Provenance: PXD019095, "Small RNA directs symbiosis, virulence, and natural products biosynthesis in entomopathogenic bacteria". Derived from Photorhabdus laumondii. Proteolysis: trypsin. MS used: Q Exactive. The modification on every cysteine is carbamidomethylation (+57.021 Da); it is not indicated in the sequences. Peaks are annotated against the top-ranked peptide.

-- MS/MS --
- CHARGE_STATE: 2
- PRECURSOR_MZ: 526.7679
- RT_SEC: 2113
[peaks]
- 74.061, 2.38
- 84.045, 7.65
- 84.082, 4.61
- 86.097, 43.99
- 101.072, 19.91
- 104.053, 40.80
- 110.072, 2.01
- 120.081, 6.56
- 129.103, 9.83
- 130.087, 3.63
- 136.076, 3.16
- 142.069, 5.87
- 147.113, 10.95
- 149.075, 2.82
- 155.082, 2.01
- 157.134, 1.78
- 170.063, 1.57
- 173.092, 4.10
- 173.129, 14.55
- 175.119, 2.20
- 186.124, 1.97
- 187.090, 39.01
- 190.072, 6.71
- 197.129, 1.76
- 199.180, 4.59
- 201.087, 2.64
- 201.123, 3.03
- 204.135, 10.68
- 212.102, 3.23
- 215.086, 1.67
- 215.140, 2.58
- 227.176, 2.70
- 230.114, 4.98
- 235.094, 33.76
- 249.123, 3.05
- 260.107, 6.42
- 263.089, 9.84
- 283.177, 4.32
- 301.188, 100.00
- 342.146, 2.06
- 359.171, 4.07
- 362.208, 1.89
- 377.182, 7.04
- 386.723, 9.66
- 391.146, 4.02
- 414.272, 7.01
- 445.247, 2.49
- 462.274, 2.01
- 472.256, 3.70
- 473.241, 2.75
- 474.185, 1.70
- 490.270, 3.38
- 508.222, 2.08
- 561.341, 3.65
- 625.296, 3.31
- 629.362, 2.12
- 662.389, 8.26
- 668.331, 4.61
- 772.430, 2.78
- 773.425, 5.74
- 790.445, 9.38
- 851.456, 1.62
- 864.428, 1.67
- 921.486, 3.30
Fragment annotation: {"y(1) +K": 147.113, "y(2) +G": 204.135, "y(3) +P": 301.188, "y(4) +I": 414.272, "y(5) +F": 561.341, "y(6) +T": 662.389, "y(7) +Q": 790.445, "y(8) +M": 921.486, "b(2) +MM": 263.089, "b(3) +Q": 391.146, "y(1)-H2O": 129.103, "y(1)-NH3": 130.087, "y(2)-H2O": 186.124, "y(3)-H2O": 283.177, "y(7)-H2O": 772.430, "y(7)-NH3": 773.425, "y(7)-H2O 2+": 386.723, "b(4)-H2O": 474.185, "a(2)": 235.094, "internal-PG": 155.082, "internal-QT-H2O": 212.102, "internal-QT": 230.114, "internal-TF": 249.123, "internal-MQ": 260.107, "internal-QTF-H2O": 359.171, "internal-TFI": 362.208, "internal-QTF": 377.182, "internal-QTFI": 490.270, "internal-MQTF": 508.222, "Imm-T": 74.061, "Imm-Q-NH3": 84.045, "Imm-K-NH3": 84.082, "Imm-L/I": 86.097, "Imm-Q": 101.072, "Imm-M": 104.053, "Imm-F": 120.081}
Best hit: MMQTFIPGK
Match probability: 99%
Theoretical neutral mass: 1051.5195 Da | Mass error: +1.7 ppm | Matched intensity: 76% | Bonds covered: 8 of 8 | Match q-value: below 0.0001 | Source protein: 30S ribosomal protein S12 methylthiotransferase accessory factor YcaO (GPY51_05545, A0A6L9JJS7) | Order taken from the database: none